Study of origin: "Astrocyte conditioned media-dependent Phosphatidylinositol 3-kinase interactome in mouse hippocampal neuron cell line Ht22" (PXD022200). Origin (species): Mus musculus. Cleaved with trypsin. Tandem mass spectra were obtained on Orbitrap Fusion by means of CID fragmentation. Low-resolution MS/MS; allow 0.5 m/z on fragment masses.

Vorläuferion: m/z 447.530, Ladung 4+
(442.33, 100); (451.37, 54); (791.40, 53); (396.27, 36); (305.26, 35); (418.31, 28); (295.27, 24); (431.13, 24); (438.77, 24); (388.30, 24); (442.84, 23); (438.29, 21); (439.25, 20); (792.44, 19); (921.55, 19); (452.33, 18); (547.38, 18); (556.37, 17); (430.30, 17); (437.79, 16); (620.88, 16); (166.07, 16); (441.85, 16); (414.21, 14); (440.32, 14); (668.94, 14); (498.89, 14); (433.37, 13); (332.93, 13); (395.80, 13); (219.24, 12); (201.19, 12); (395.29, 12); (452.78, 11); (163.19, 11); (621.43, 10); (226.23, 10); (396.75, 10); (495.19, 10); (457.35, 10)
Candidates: {"(+304.21)-LEEDLK(+304.21)K(+304.21)": "very high"}
Modified residues: an iTRAQ 8-plex tag on the N-terminus, an iTRAQ 8-plex tag on K6 and an iTRAQ 8-plex tag on K7
Chemical formula: C59[13C]21H139N18[15N]3O23
Intensity explained: 50%
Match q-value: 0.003
Order taken from the database: none
Peak annotations: y2++ 442.33, y1 451.37, b4 791.40, b4++ 396.27, b1 418.31, b4 M+1 792.44, y1 M+1 452.33, b2 547.38, y4++ 556.37, y5++ 620.88, b6++ 668.94, y3++ 498.89, y1-H2O 433.37, b5++ 452.78, y1++ 226.23